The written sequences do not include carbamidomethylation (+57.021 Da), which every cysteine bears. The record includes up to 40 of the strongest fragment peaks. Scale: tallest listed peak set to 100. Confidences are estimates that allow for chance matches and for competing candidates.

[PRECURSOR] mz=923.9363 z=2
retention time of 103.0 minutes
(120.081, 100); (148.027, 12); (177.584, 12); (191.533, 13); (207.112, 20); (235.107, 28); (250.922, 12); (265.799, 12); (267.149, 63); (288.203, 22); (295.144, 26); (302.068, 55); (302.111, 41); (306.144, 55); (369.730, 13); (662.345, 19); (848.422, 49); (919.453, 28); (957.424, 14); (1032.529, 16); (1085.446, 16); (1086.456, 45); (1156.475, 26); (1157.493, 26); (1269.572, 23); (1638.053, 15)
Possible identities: {"FFSNGFDLAWAQTAGSK": 0.90}
Chemical formula: C86H119N21O25; Calculated monoisotopic mass: 1845.8686 Da; Precursor mass error: -5.7 ppm; Precursor neutral mass: 1845.858 Da
Annotated peaks: imm F = 120.081, a2 = 267.149, b2 = 295.144, y7 = 662.345, y8 = 848.422, y9 = 919.453, y10 = 1032.529

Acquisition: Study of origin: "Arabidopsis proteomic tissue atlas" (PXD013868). The sample was sourced from Arabidopsis thaliana. Conditions of this sample: strain: Columbia-0; genotype: wild type. The proteins had been digested by trypsin. Acquisition details: instrument Q Exactive HF, fragmentation HCD.